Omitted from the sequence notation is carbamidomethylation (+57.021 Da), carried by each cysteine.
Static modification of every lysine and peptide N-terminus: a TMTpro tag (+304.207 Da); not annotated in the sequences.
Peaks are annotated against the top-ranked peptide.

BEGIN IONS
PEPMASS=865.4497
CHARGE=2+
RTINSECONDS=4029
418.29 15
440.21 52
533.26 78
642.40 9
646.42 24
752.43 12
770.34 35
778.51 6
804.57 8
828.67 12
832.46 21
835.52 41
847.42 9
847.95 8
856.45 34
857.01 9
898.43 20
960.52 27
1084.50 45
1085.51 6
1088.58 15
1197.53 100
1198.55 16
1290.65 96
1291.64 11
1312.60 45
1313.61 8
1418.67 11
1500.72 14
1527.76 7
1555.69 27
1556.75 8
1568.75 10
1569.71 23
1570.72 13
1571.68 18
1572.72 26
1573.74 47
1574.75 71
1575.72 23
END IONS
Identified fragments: {"b1": 418.29, "y3": 440.21, "b2": 533.26, "y5": 642.40, "b3": 646.42, "y7": 770.34, "b11^2": 778.51, "a4": 804.57, "b4": 832.46, "parent-H2O^2": 856.45, "y8": 898.43, "b5": 960.52, "y9": 1084.50, "y9 M+1": 1085.51, "b7": 1088.58, "y10": 1197.53, "y10 M+1": 1198.55, "b9": 1290.65, "b9 M+1": 1291.64, "y11": 1312.60, "y11 M+1": 1313.61, "b10": 1418.67, "a11": 1527.76, "b11": 1555.69, "b11 M+1": 1556.75}
Proposed peptide: LDIWQGASDQHR
Confidence in the match: firm
Not ruled out: none in contention
PTMs: only the fixed ones
Chemical formula: C69[13C]7H117N21[15N]2O23
Calculated mass: 1728.8868 Da
Intensity explained: 68%
Protein match: Secreted tripeptidyl aminopeptidase (KY5_2903c, A0A291Q868)
Measured neutral mass: 1728.885 Da
Order taken from the database: G6-A7, S8-D9

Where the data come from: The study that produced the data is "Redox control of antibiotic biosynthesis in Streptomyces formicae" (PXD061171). The analysed material came from Streptomyces formicae. Conditions of this sample: material: whole-cell biomass; medium: SFM agar; time: 5 days growth. Proteolysis: trypsin. MS2 spectra: CID, acquired on Orbitrap Eclipse. Fragments were measured at unit resolution, so match them within 0.5 m/z.